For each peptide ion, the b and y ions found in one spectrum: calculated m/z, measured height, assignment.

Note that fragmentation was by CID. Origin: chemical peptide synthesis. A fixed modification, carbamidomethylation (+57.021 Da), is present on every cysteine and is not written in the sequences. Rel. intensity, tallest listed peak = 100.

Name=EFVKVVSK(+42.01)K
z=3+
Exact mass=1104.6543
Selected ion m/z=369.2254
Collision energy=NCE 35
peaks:
147.113 | 1 y1
202.629 | 4 y3++
252.644 | 6 b4++
302.179 | 4 b5++
317.218 | 2 y2
351.713 | 4 b6++
365.745 | 2 y6++
395.229 | 5 b7++
404.250 | 100 y3
415.279 | 4 y7++
488.813 | 2 y8++
503.319 | 18 y4
504.282 | 4 b4
602.387 | 4 y5

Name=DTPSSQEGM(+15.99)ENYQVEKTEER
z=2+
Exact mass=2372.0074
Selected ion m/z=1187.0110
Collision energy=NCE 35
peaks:
433.204 | 2 y3
534.252 | 9 y4
662.347 | 12 y5
745.300 | 3 b7
791.389 | 16 y6
814.865 | 2 y13++
879.386 | 2 y14++
890.458 | 11 y7
949.357 | 1 b9
986.931 | 8 y16++
1018.516 | 10 y8
1030.447 | 1 y17++
1078.974 | 46 y18++
1099.955 | 1 b19++
1129.498 | 100 y19++
1181.580 | 1 y9
1295.623 | 11 y10
1355.506 | 2 b12
1424.665 | 6 y11
1483.564 | 1 b13
1571.701 | 1 y12
1582.633 | 2 b14
1628.722 | 10 y13
1711.675 | 2 b15
1757.765 | 3 y14

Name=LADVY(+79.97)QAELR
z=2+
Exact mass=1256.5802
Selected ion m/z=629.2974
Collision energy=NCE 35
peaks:
185.128 | 4 b2
288.203 | 20 y2
300.155 | 25 b3
399.224 | 11 b4
417.246 | 19 y3
430.189 | 1 y6++
479.723 | 9 y7++
488.283 | 17 y4
537.237 | 82 y8++
572.755 | 19 y9++
616.341 | 23 y5
642.253 | 7 b5
770.312 | 6 b6
841.349 | 8 b7
859.371 | 100 y6
958.439 | 24 y7
970.392 | 12 b8
1073.466 | 36 y8
1083.476 | 9 b9
1144.503 | 3 y9

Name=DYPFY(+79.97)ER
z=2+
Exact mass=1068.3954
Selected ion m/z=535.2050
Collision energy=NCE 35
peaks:
279.098 | 7 b2
304.162 | 2 y2
396.160 | 100 y5++
477.691 | 3 y6++
547.191 | 2 y3
694.260 | 3 y4
766.248 | 3 b5
791.312 | 30 y5

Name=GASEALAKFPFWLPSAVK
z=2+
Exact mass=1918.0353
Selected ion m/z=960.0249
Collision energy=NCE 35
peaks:
317.218 | 2 y3
416.178 | 2 b5
486.761 | 2 b10++
501.303 | 29 y5
522.797 | 2 y9++
529.262 | 6 b6
560.295 | 2 b11++
596.332 | 4 y10++
600.299 | 18 b7
614.387 | 14 y6
653.335 | 6 b12++
660.379 | 4 y11++
695.898 | 4 y12++
709.877 | 4 b13++
728.394 | 10 b8
752.440 | 9 y13++
758.403 | 4 b14++
787.958 | 11 y14++
800.466 | 10 y7
801.919 | 5 b15++
837.438 | 4 b16++
852.480 | 7 y15++
875.462 | 59 b9
886.972 | 12 b17++
895.996 | 21 y16++
931.514 | 27 y17++
947.535 | 11 y8
972.515 | 2 b10
1044.588 | 90 y9
1119.583 | 8 b11
1191.656 | 100 y10
1305.663 | 15 b12
1319.751 | 47 y11
1390.788 | 38 y12
1418.747 | 42 b13
1503.872 | 6 y13
1574.909 | 3 y14
1602.832 | 2 b15
1673.869 | 3 b16
1772.937 | 5 b17
1790.984 | 2 y16

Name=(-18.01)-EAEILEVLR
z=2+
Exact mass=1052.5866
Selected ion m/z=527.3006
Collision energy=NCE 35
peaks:
175.119 | 11 y1
288.203 | 50 y2
312.119 | 7 b3
371.745 | 2 y6++
387.271 | 66 y3
425.203 | 87 b4
436.266 | 4 y7++
471.785 | 2 y8++
516.314 | 80 y4
538.287 | 39 b5
629.398 | 100 y5
667.330 | 56 b6
742.482 | 6 y6
766.398 | 43 b7
879.482 | 26 b8

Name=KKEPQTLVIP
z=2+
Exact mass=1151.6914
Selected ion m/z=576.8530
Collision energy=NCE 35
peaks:
229.155 | 4 y2
386.240 | 2 b3
413.245 | 2 b7++
462.779 | 10 b8++
519.321 | 100 b9++
542.355 | 1 y5
611.351 | 1 b5
712.399 | 1 b6
767.466 | 2 y7
825.483 | 4 b7
924.551 | 11 b8
1024.604 | 1 y9
1037.635 | 18 b9

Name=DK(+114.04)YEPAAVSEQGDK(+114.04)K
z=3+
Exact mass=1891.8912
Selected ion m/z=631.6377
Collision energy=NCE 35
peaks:
261.121 | 8 b3++
345.182 | 12 y5++
358.172 | 20 b2
374.169 | 3 b5++
389.251 | 80 y2
409.704 | 7 y6++
445.206 | 24 b7++
453.220 | 33 y7++
494.740 | 26 b8++
502.754 | 30 y8++
504.278 | 13 y3
521.235 | 18 b3
538.273 | 28 y9++
561.299 | 76 y4
573.791 | 4 y10++
602.778 | 9 b10++
622.318 | 61 y11++
650.278 | 28 b4
666.807 | 9 b11++
686.839 | 24 y12++
689.358 | 42 y5
695.318 | 8 b12++
752.831 | 17 b13++
768.370 | 100 y13++
818.368 | 50 b6
873.900 | 16 b14++
889.405 | 79 b7
905.432 | 78 y7
988.473 | 51 b8
1004.501 | 11 y8
1075.538 | 11 y9
1204.548 | 8 b10
1243.628 | 1 y11

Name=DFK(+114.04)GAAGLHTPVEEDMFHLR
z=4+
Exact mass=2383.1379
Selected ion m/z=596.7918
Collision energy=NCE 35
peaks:
175.119 | 2 y1
213.135 | 3 y3++
263.103 | 4 b2
286.669 | 3 y4++
288.203 | 5 y2
352.672 | 10 b6++
359.499 | 2 y8+++
371.521 | 2 b10+++
392.522 | 1 y9+++
403.872 | 1 b11+++
409.703 | 7 y6++
424.873 | 2 y10+++
425.262 | 15 y3
436.895 | 1 b12+++
458.555 | 2 y11+++
474.224 | 8 y7++
504.242 | 8 y12+++
505.241 | 42 b3
506.254 | 16 b9++
522.923 | 2 b14+++
538.745 | 6 y8++
541.936 | 3 y13+++
556.778 | 7 b10++
561.265 | 12 b15+++
562.262 | 6 b4
572.330 | 20 y4
584.623 | 8 y15+++
588.279 | 44 y9++
605.304 | 1 b11++
608.302 | 7 y16+++
627.309 | 100 y17+++
633.299 | 3 b5
636.806 | 33 y10++
653.968 | 3 b17+++
654.838 | 7 b12++
687.330 | 23 y11++
699.655 | 5 b18+++
703.371 | 12 y5
704.336 | 6 b6
708.021 | 96 y18+++
719.360 | 11 b13++
737.349 | 3 b19+++
755.859 | 12 y12++
757.044 | 13 y19+++
761.358 | 3 b7
783.881 | 3 b14++
812.401 | 3 y13++
818.398 | 5 y6
841.394 | 17 b15++
874.442 | 2 b8
876.430 | 4 y15++
906.915 | 5 b16++
940.460 | 2 y17++
947.440 | 3 y7
980.449 | 1 b17++
1076.483 | 2 y8
1272.604 | 2 y10